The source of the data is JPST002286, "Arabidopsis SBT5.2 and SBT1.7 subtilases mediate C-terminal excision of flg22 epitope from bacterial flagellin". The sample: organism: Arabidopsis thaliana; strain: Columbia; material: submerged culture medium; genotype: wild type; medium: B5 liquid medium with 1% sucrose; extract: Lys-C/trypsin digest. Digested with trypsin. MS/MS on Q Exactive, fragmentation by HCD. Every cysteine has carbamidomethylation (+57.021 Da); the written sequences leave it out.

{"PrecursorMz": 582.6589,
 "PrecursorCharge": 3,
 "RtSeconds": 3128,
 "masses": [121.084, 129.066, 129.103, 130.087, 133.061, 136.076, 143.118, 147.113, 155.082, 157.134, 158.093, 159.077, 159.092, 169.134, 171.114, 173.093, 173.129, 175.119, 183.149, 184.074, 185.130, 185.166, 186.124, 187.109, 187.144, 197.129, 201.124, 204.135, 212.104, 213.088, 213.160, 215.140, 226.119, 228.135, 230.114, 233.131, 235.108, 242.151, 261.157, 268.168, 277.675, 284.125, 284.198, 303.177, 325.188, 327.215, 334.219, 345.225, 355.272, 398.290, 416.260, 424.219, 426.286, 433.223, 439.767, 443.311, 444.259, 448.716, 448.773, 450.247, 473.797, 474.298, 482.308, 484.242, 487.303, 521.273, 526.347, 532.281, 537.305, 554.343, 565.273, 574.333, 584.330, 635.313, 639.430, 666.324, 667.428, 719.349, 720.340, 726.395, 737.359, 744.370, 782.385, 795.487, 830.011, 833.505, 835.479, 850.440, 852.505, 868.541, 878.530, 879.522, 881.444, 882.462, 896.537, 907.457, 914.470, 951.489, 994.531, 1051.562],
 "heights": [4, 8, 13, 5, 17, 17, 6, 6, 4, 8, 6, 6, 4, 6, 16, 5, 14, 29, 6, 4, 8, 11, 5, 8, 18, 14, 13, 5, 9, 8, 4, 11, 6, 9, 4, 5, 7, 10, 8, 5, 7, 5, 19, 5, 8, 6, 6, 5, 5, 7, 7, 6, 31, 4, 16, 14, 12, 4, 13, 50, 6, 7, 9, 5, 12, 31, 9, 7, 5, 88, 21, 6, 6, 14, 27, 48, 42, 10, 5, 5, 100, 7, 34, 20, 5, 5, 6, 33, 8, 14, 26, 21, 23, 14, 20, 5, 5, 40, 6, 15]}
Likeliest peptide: RLGVQLQTIATDFQR, 0.99
Modified residues: none; Monoisotopic mass: 1744.9584 Da; Mass error: -2.0 ppm; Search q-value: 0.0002; Observed mass: 1744.955 Da; Order taken from the database: R1-G3
Matched peaks: y1 = 175.12; y2 = 303.18; y3 = 450.25; y4 = 565.27; y5 = 666.32; y6 = 737.36; y7 = 850.44; y8 = 951.49; b3 = 327.22; b4 = 426.29; b5 = 554.34; b5²⁺ = 277.68; b6 = 667.43; b6²⁺ = 334.22; b7 = 795.49; b8 = 896.54; b8²⁺ = 448.77; y1-NH3 = 158.09; y3-NH3 = 433.22; y6-H2O = 719.35; y6-NH3 = 720.34; b8-H2O = 878.53; b8-H2O²⁺ = 439.77; a4 = 398.29; a5 = 526.35; a6 = 639.43; a8 = 868.54; internal AT-H2O = 155.08; internal IA-CO = 157.13; internal AT = 173.09; internal IA = 185.13; internal TI-CO = 187.14; internal TI-H2O = 197.13; internal QT-H2O = 212.10; internal TI = 215.14; internal VQ = 228.14; internal QT = 230.11; internal QL = 242.15
Likely interfering peptide: IGLVFNPYGGK (2+), giving y1 = 147.11; b2 = 171.11; y2 = 204.14; y3 = 261.16; b3 = 284.20; y4 = 424.22; y5 = 521.27; y6 = 635.31; y7 = 782.39; y10 = 1051.56